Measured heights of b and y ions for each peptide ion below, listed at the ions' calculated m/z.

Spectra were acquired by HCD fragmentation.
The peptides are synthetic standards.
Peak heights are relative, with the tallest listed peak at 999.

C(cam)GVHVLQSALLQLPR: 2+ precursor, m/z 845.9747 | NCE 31
(175.119, 999) <y1>
(218.059, 45) <b2>
(272.172, 677) <y2>
(317.128, 200) <b3>
(441.219, 175) <b8++>
(454.187, 560) <b4>
(513.309, 181) <y9++>
(513.314, 181) <y4>
(553.255, 476) <b5>
(626.398, 19) <y5>
(666.339, 308) <b6>
(687.914, 331) <y12++>
(739.482, 129) <y6>
(765.959, 42) <y14++>
(794.398, 49) <b7>
(810.520, 128) <y7>
(881.430, 304) <b8>
(897.552, 586) <y8>
(952.467, 46) <b9>
(1025.610, 514) <y9>
(1138.694, 932) <y10>
(1237.763, 289) <y11>
(1306.694, 8) <b12>
(1374.822, 26) <y12>
(1419.778, 26) <b13>

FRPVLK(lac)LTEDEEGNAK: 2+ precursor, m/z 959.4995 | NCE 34
(147.113, 477) <y1>
(218.150, 440) <y2>
(304.177, 369) <b2>
(332.193, 179) <y3>
(389.214, 522) <y4>
(500.298, 228) <b4>
(518.257, 285) <y5>
(613.382, 251) <b5>
(647.299, 196) <y6>
(762.326, 230) <y7>
(813.498, 365) <b6>
(886.447, 212) <b15++>
(926.582, 442) <b7>
(992.417, 186) <y9>
(1156.672, 397) <b9>
(1271.699, 999) <b10>
(1305.617, 138) <y11>
(1400.742, 440) <b11>
(1529.785, 462) <b12>
(1586.806, 329) <b13>
(1614.822, 246) <y14>
(1700.849, 486) <b14>
(1771.886, 136) <b15>

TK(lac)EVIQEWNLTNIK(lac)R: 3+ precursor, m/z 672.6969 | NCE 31
(175.119, 413) <y1>
(265.645, 7) <b4++>
(302.171, 392) <b2>
(322.187, 19) <b5++>
(352.208, 13) <y5++>
(375.235, 241) <y2>
(386.216, 86) <b6++>
(408.751, 26) <y6++>
(431.214, 450) <b3>
(450.737, 50) <b7++>
(488.319, 166) <y3>
(530.282, 580) <b4>
(543.777, 30) <b8++>
(558.812, 6) <y8++>
(600.798, 7) <b9++>
(602.362, 493) <y4>
(643.366, 202) <b5>
(657.340, 37) <b10++>
(703.410, 999) <y5>
(707.864, 2) <b11++>
(771.425, 107) <b6>
(816.494, 423) <y6>
(821.428, 3) <b13++>
(900.467, 277) <b7>
(921.486, 7) <b14++>
(930.537, 506) <y7>
(1086.547, 25) <b8>
(1116.616, 105) <y8>
(1200.589, 17) <b9>
(1245.659, 47) <y9>
(1313.674, 4) <b10>
(1641.848, 1) <b13>

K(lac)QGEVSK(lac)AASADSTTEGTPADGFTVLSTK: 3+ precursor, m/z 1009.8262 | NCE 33
(147.113, 199) <y1>
(248.160, 134) <y2>
(329.182, 310) <b2>
(335.193, 378) <y3>
(386.203, 117) <b3>
(448.277, 257) <y4>
(486.753, 205) <b8++>
(515.246, 241) <b4>
(522.272, 144) <b9++>
(547.345, 147) <y5>
(568.303, 313) <y11++>
(614.314, 225) <b5>
(648.393, 208) <y6>
(852.483, 270) <y8>
(901.463, 126) <b7>
(967.509, 321) <y9>
(972.500, 153) <b8>
(1038.547, 124) <y10>
(1043.537, 135) <b9>
(1135.599, 999) <y11>
(1201.606, 128) <b11>
(1236.647, 134) <y12>
(1293.668, 319) <y13>